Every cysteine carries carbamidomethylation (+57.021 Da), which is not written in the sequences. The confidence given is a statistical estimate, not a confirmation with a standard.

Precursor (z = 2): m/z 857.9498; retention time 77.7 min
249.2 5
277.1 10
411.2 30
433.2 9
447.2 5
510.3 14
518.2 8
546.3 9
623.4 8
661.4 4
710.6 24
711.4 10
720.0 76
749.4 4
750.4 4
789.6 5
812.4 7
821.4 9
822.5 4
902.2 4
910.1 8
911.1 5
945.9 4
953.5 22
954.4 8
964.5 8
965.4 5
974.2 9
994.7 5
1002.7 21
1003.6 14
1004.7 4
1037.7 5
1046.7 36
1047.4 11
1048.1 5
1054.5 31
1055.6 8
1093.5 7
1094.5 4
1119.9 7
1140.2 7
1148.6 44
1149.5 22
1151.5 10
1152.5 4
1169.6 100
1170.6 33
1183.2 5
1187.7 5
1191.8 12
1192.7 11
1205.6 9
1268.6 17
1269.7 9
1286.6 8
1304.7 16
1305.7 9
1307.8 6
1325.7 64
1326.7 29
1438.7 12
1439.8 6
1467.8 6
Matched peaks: 411.2 [y3], 510.3 [y4], 623.4 [y5], 953.5 [y8], 1054.5 [y9], 1169.6 [y10], 1268.6 [y11], 1325.7 [y12], 1438.7 [y13], 720.0 [y13 2+], 277.1 [b2], 447.2 [b4], 546.3 [b5], 661.4 [b6], 1205.6 [b11], 1304.7 [b12], 1467.8 [b13], 821.4 [y7-NH3], 1151.5 [y10-H2O], 1307.8 [y12-H2O], 1187.7 [b11-H2O], 1286.6 [b12-H2O], 249.2 [a2], 518.2 [a5], 822.5 [y7-NH3 isotope], 954.4 [y8 isotope], 1055.6 [y9 isotope], 1170.6 [y10 isotope], 1269.7 [y11 isotope], 1305.7 [b12 isotope], 1326.7 [y12 isotope]
Proposed sequence: YLIGVDTDQSLVYTK
Confidence: high
Mods: none | Chemical formula: C78H123N17O26 | Precursor error: +1.5 ppm | Matched intensity: 63% | From protein: ABC transporter substrate-binding protein PnrA-like domain-containing protein (mhp623, Q5ZZT4) | Protein's organism: Mesomycoplasma hyopneumoniae | Measured neutral mass: 1713.885 Da

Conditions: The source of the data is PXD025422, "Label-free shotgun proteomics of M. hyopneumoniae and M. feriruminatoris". Species listed for the study: Mesomycoplasma hyopneumoniae 232 and Mycoplasma feriruminatoris. The proteins were cleaved with trypsin. Instrument: LTQ Orbitrap Velos; fragmentation: CID. Expect fragment mass errors of up to 0.5 m/z.